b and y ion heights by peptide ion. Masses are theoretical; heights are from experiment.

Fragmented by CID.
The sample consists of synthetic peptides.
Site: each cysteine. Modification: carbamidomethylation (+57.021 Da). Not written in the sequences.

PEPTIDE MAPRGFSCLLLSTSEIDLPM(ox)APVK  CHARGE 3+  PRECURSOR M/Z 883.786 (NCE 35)
[996.500,1000] = b18++, [658.359,823] = y6
[939.958,418] = b17++, [825.903,331] = b15++
[871.984,292] = y16++, [999.554,233] = y9
[771.443,185] = y7, [1252.123,123] = b23++
[1128.597,104] = y10, [623.825,91] = b11++
[1215.629,89] = y11, [343.234,79] = y3
[1246.644,75] = b11, [660.329,61] = b6
[1133.559,47] = b10, [761.381,44] = b14++
[567.283,44] = b10++, [1403.709,42] = y13
[667.341,42] = b12++, [1045.026,34] = b19++
[1316.677,28] = y12, [414.271,27] = y4
[1020.475,26] = b9, [815.442,21] = y15++
[1333.676,19] = b12, [747.361,19] = b7
[561.307,19] = y5, [702.358,19] = y13++
[995.515,15] = y18++, [1097.560,14] = y20++
[500.281,13] = y9++, [1224.137,12] = y22++
[758.900,11] = y14++, [907.391,10] = b8
[1202.589,9] = b22++, [1175.611,9] = y21++
[886.470,8] = y8, [456.239,8] = b4
[1516.793,7] = y14, [510.741,7] = b9++
[513.260,6] = b5, [1434.723,5] = b13
[386.225,5] = y7++, [1259.656,5] = y23++
[300.138,4] = b3, [1069.050,4] = y19++
[608.318,4] = y11++, [454.199,4] = b8++
[374.184,3] = b7++, [564.802,3] = y10++
[1650.798,3] = b15, [1629.877,1] = y15
[1878.909,1] = b17, [1521.755,1] = b14
[1763.882,1] = b16, [1991.993,1] = b18
[281.157,1] = y5++, [257.134,1] = b5++

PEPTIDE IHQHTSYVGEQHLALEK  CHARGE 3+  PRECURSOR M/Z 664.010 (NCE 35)
[870.439,1000] = y15++, [806.410,696] = y14++
[1024.542,674] = y9, [251.150,654] = b2
[922.458,553] = b16++, [801.395,414] = b14++
[573.361,401] = y5, [709.334,362] = b12++
[640.805,306] = b11++, [710.420,298] = y6
[512.775,296] = y9++, [562.309,291] = y10++
[737.880,276] = y13++, [576.775,272] = b10++
[379.209,263] = b3, [857.937,260] = b15++
[460.277,253] = y4, [838.478,246] = y7
[516.268,218] = b4, [966.479,184] = b8
[617.315,177] = b5, [355.713,171] = y6++
[484.264,164] = y8++, [765.876,156] = b13++
[483.743,147] = b8++, [389.239,144] = y3
[434.209,125] = b7++, [687.357,124] = y12++
[1152.543,123] = b10, [867.411,111] = b7
[967.521,104] = y8, [419.743,103] = y7++
[276.155,102] = y2, [1123.611,102] = y10
[704.347,68] = b6, [1474.754,67] = y13
[1373.706,47] = y12, [1023.501,43] = b9
[1286.674,37] = y11, [309.161,32] = b5++
[1280.602,31] = b11, [230.642,26] = y4++
[287.184,22] = y5++, [352.677,21] = b6++
[195.123,10] = y3++, [190.108,4] = b3++

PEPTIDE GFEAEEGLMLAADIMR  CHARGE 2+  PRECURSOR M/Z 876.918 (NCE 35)
[676.345,1000] = y6, [605.308,813] = y5
[1219.566,725] = b12, [1219.617,725] = y11
[1077.492,702] = b10, [1148.529,682] = b11
[789.429,667] = y7, [534.219,623] = b5
[534.270,623] = y4, [920.469,606] = y8
[964.408,478] = b9, [1090.575,442] = y10
[833.368,376] = b8, [419.243,166] = y3
[1334.593,134] = b13, [1447.677,127] = b14
[663.262,126] = b6, [1033.553,122] = y9
[1578.718,112] = b15, [1348.660,105] = y12
[720.284,58] = b7, [306.159,46] = y2
[1419.697,45] = y13, [774.873,22] = y14++
[710.352,20] = y13++, [405.177,17] = b4
[334.140,12] = b3, [517.280,9] = y9++
[1548.740,4] = y14, [610.312,3] = y11++

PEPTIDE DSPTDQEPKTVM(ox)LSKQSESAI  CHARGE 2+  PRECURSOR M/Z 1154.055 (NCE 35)
[1096.541,1000] = y20++, [1052.989,391] = b19++
[1053.025,391] = y19++, [1534.815,386] = y14
[896.461,269] = y16++, [1088.507,212] = b20++
[773.295,178] = b7, [773.359,178] = b14++
[1009.473,120] = b18++, [901.435,114] = b16++
[1109.551,113] = y10, [849.431,107] = y8
[1198.559,87] = b11, [962.515,79] = y9
[1458.678,70] = b13, [1673.805,66] = b15
[762.399,58] = y7, [767.911,57] = y14++
[1309.667,56] = y12, [1345.594,53] = b12
[1545.710,50] = b14, [953.975,49] = y17++
[944.951,39] = b17++, [1663.857,39] = y15
[1208.619,39] = y11, [1099.490,38] = b10
[644.252,36] = b6, [634.304,31] = y6
[998.443,25] = b9, [1004.499,22] = y18++
[870.348,17] = b8, [832.432,15] = y15++
[837.406,13] = b15++, [516.194,10] = b5
[401.167,9] = b4, [673.301,8] = b12++
[719.385,8] = y13++, [555.279,8] = y10++
[1906.943,4] = y17, [1437.762,4] = y13
[550.249,4] = b10++, [1801.864,3] = b16
[599.783,3] = b11++, [506.246,2] = y5
[419.214,2] = y4, [1888.896,2] = b17
[1791.916,1] = y16, [729.843,1] = b13++

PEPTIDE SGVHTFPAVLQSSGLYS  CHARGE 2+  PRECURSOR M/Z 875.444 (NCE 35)
[822.923,1000] = b16++, [741.341,787] = y7
[741.391,787] = b15++, [1137.605,322] = b11
[896.462,312] = b9, [1009.547,251] = b10
[854.425,247] = y8, [1121.584,176] = y11
[629.304,170] = b6, [613.283,134] = y6
[684.849,129] = b14++, [1481.775,108] = b15
[797.394,94] = b8, [1224.637,84] = b12
[1311.669,67] = b13, [1368.691,51] = b14
[1369.700,44] = y13, [953.494,39] = y9
[831.928,31] = y16++, [269.113,28] = y2
[526.251,28] = y5, [569.306,27] = b11++
[726.357,21] = b7, [656.338,21] = b13++
[381.188,20] = b4, [482.236,20] = b5
[1268.652,16] = y12, [439.219,16] = y4
[505.277,14] = b10++, [382.197,13] = y3
[803.417,8] = y15++, [1024.531,7] = y10
[399.201,4] = b8++, [448.735,2] = b9++
[1506.759,1] = y14, [1662.849,1] = y16